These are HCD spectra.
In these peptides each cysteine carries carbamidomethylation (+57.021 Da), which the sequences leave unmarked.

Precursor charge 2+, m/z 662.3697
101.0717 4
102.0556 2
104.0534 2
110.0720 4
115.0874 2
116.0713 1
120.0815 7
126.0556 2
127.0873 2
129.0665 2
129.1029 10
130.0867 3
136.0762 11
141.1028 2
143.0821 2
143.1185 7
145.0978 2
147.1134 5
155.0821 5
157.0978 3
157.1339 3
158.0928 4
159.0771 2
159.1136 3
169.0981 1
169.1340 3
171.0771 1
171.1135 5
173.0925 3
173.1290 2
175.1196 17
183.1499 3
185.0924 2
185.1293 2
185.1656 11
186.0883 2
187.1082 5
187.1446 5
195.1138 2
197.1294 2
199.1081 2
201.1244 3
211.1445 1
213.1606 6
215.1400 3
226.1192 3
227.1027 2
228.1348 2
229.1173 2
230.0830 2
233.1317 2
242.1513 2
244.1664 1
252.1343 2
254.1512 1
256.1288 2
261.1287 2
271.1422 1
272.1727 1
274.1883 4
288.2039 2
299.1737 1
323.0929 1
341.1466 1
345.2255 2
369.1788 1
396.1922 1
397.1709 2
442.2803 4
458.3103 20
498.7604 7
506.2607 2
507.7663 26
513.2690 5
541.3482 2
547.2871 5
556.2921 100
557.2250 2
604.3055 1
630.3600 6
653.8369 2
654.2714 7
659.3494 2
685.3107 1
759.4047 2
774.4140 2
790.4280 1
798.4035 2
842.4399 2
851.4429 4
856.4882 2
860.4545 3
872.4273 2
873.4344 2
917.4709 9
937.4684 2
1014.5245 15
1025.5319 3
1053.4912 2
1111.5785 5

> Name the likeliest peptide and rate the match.
VLPPGTEGDIGIR
Probability: 99%

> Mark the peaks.
y1+ 175.12, y2+ 288.20, y3+ 345.23, y4+ 458.31, y6+ 630.36, y7+ 759.40, y8+ 860.45, y9+ 917.47, y10+ 1014.52, y10++ 507.77, y11+ 1111.58, y11++ 556.29, b2+ 213.16, y1-NH3+ 158.09, y8-H2O+ 842.44, y10-H2O++ 498.76, y11-H2O++ 547.29, a2+ 185.17, internal PG-CO 127.09, internal IG-CO 143.12, internal PG 155.08, internal GT 159.08, internal IG 171.11, internal LP-CO 183.15, internal PP 195.11, internal DI-CO 201.12, internal LP 211.14, internal DI 229.12, internal PPG 252.13, internal PGT 256.13, internal PGTEGD 557.23, imm(E) 102.06

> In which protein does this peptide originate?
Acyl-coenzyme A synthetase ACSM2A, mitochondrial (ACSM2A, Q08AH3), residues 401 to 413; it is shared, with other genes numbering 1.

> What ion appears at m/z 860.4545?
m/z 860.4545, ion y8+, the last 8 residues (TEGDIGIR), charge 1+.

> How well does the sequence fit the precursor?
That is an error of +4.1 ppm, since the calculated m/z is 662.3670.

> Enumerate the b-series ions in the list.
b2.